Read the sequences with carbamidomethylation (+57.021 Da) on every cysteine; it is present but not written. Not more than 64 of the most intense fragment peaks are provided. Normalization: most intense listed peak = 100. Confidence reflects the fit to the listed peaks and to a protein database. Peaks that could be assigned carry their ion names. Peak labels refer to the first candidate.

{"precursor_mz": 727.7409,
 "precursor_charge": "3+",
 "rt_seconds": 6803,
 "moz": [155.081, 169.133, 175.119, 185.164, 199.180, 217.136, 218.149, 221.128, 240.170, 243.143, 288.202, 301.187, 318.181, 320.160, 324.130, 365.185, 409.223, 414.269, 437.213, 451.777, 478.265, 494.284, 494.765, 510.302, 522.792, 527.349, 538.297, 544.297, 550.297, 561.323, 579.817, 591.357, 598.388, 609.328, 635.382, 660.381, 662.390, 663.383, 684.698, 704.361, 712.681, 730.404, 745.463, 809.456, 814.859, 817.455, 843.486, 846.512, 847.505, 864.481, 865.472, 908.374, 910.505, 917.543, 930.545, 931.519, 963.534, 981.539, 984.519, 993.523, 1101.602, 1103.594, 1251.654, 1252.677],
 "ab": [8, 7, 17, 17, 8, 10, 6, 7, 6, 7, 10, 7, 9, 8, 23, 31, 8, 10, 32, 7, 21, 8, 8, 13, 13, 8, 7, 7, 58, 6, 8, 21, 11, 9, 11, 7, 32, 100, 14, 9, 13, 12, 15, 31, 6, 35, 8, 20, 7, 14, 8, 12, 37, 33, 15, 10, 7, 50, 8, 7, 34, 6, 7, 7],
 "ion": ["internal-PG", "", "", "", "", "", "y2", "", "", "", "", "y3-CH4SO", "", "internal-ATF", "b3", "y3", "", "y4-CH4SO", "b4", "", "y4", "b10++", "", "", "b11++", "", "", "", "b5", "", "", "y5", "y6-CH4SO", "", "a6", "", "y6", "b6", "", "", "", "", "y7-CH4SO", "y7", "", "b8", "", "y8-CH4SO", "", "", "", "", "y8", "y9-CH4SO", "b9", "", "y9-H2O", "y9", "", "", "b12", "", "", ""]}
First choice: GEHIIIPGIGGGVATFALLM[+15.9949]AK (prob. 99%)
Elemental formula: C100H165N25O27S
Error: -0.9 ppm
Cleavages seen: 17 of 21
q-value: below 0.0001
Protein: Oxidoreductase (BATR1942_07305, A0ABN3Z8R7)
Location: 158-179
Observed mass: 2180.201 Da

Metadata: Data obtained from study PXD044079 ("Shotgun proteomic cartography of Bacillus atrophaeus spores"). Sample from Bacillus atrophaeus ATCC 9372. The sample: strain: ATCC 9372; material: spores; extract: SDS-PAGE single band, trypsin digest. The digest was prepared with trypsin. Analysis was carried out on Q Exactive HF.